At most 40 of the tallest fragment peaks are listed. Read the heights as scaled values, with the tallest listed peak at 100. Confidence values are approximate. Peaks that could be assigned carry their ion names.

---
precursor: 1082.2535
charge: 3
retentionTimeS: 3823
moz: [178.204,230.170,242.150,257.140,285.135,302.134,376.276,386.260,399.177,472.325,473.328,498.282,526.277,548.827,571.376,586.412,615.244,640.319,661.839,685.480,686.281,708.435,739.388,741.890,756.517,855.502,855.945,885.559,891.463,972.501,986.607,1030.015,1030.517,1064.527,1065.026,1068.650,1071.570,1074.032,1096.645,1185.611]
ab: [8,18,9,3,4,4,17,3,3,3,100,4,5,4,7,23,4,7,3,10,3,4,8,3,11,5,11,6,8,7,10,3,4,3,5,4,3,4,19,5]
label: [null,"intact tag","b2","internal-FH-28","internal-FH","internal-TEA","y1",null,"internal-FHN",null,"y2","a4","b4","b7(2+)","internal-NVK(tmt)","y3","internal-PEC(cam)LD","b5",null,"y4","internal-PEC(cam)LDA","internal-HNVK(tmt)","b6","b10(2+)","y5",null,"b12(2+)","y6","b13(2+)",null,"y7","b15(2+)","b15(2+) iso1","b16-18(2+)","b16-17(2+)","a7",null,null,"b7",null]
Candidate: IQFHNVK(tmt)PEC(cam)LDAYNSLTEAVLPK(tmt) - near certain, 99%
Modified residues: a TMT 6/10/11-plex tag on K7, carbamidomethylation on C10 and a TMT 6/10/11-plex tag on K24
Elemental formula: C141[13C]8H236N34[15N]2O42S
Theoretical neutral mass: 3243.7368 Da
Precursor mass error: +0.6 ppm
Intensity explained: 89%
Bonds covered: 16 of 23
Protein match: Protein NipSnap homolog 1 (Nipsnap1, O55125)
Protein positions: 74-97
Species: Mus musculus
Observed mass: 3243.739 Da
Residues the ladder does not order: I1-Q2, F3-H4, P8-C10, L11-D12, Y14-N15, S16-L17

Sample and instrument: The biological material was derived from Mus musculus. Digest: trypsin. Fragmentation by HCD; spectra measured on Orbitrap Fusion Lumos.